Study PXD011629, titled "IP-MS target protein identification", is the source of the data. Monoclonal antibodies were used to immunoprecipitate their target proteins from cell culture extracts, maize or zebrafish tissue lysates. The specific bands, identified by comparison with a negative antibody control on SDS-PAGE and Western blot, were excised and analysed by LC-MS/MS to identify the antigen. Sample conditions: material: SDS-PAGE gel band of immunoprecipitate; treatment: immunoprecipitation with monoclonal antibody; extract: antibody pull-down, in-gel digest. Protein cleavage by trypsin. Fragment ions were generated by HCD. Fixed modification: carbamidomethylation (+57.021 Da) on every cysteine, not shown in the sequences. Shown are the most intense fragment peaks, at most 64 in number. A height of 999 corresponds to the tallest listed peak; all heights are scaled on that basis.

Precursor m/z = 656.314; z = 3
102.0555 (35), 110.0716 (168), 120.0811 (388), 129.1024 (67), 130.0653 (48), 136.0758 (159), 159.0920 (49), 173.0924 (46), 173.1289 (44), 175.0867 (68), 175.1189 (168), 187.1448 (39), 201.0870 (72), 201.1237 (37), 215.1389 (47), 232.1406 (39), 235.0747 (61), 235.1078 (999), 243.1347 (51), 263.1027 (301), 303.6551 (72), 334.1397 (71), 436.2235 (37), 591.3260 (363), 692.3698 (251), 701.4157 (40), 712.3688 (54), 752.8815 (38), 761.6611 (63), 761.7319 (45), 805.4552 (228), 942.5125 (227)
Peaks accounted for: 102.06 imm(E), 110.07 imm(H), 120.08 imm(F), 173.09 TA internal, 175.12 y1, 187.14 LT-CO internal, 201.09 AE internal, 215.14 LT internal, 235.07 M[Oxidation]S internal, 235.11 a2, 263.10 b2, 334.14 b3, 591.33 y5, 692.37 y6, 752.88 y13^2, 805.46 y7, 942.51 y8
Leading candidate: DFAEM[Oxidation]SSQLHLTPFTAR
Conf.: 99%
PTMs: oxidation on M5
Share of listed intensity explained: 80%
Bond coverage: 8 of 16
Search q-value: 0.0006
From protein: Apoptosis regulator Bcl-2 (BCL2, P10415)
Residues whose order the peaks leave open: D1-F2, M5-L9, P13-A16